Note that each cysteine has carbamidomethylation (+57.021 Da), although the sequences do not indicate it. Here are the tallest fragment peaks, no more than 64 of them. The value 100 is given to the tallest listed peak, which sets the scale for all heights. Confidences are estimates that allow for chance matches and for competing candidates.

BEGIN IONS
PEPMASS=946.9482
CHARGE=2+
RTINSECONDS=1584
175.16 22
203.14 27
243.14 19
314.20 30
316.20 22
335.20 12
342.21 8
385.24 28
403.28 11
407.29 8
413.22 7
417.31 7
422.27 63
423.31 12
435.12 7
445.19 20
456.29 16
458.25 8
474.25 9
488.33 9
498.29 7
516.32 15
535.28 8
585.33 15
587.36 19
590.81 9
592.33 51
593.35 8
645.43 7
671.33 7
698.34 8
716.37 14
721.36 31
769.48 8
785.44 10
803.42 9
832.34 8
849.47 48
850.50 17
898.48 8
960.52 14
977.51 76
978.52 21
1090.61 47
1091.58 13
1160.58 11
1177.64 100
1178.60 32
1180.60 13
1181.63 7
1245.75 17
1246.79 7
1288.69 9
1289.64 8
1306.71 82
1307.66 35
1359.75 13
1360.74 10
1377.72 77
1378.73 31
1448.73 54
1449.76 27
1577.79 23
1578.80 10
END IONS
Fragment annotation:
y2 +CR 335.20
y3 +S 422.27
y4 +I 535.28
y5 +G 592.33
y6 +E 721.36
y7 +Q 849.47
y8 +Q 977.51
y9 +L 1090.61
y10 +S 1177.64
y11 +E 1306.71
y12 +A 1377.72
y13 +A 1448.73
y14 +E 1577.79
b2 +MA 203.14
b3 +L 316.20
b4 +E 445.19
b5 +A 516.32
b6 +A 587.36
b7 +E 716.37
b8 +S 803.42
y7-NH3 832.34
y8-NH3 960.52
y10-NH3 1160.58
y11-H2O 1288.69
y12-H2O 1359.75
b5-H2O 498.29
b7-H2O 698.34
b8-H2O 785.44
b9-H2O 898.48
a4 417.31
a5 488.33
y1 or a2 175.16
y3 iso1 423.31
y5 iso1 593.35
y7 iso1 850.50
y8 iso1 978.52
y9 iso1 1091.58
y10 iso1 1178.60
y11 iso1 1307.66
y12-H2O iso1 1360.74
y12 iso1 1378.73
y13 iso1 1449.76
y14 iso1 1578.80
Top candidate: MALEAAESLQQEGISCR (99%)
Modifications: only the fixed ones
Formula: C76H129N23O29S2
Calculated monoisotopic mass: 1891.8768 Da
Mass error: +2.7 ppm
Matched intensity: 82%
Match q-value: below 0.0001
Residues whose order the peaks leave open: M1-A2, C16-R17

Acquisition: The sample is from Nitrosopumilus maritimus SCM1. Mid-exponential cells; proteins extracted by modified bead-beating method, trypsin digested; LC-MS/MS on Dionex nanoLC coupled to Thermo Orbitrap Fusion. Digest: trypsin. These spectra were measured on Orbitrap Fusion. Expect fragment mass errors of up to 0.5 m/z.